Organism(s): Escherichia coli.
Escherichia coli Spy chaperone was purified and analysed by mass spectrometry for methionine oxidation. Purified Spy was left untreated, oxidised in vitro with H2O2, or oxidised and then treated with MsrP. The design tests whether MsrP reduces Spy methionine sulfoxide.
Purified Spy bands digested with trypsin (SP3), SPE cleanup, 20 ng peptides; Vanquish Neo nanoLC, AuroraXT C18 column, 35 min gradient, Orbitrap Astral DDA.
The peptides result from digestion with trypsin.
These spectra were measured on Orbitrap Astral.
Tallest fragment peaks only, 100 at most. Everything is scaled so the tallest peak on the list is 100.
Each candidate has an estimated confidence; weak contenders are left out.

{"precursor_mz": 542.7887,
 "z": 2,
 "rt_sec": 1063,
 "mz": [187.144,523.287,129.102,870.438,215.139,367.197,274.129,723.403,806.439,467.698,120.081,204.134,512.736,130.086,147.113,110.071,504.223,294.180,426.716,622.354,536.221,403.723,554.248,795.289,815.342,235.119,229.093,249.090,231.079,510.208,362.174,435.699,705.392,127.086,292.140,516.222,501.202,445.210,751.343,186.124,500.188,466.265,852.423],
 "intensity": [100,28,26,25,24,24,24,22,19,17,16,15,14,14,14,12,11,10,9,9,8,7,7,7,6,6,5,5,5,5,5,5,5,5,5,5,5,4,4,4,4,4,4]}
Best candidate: TLM(ox)TVGVYGK (0.99)
Chemical formula: C48H81N11O15S; Precursor mass error: -0.5 ppm; Matched intensity: 66%; Bond coverage: 8 of 9; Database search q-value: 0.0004; Source protein: Protein-methionine-sulfoxide reductase catalytic subunit MsrP (msrP, Q8XB74); Location: 218-227; Peptide ends: one end was not made by the enzyme; Order not shown by the fragments: T1-L2
Peak labels: 129.102 y1-H2O, 130.086 y1-NH3, 147.113 y1, 186.124 y2-H2O, 187.144 a2, 204.134 y2, 215.139 b2, 231.079 M(ox)T-H2O internal, 249.090 M(ox)T internal, 362.174 b3, 367.197 y3, 426.716 y8-H2O^2, 445.210 b4-H2O, 466.265 y4, 523.287 y5, 622.354 y6, 705.392 y7-H2O, 723.403 y7, 806.439 y8-CH4SO, 852.423 y8-H2O, 870.438 y8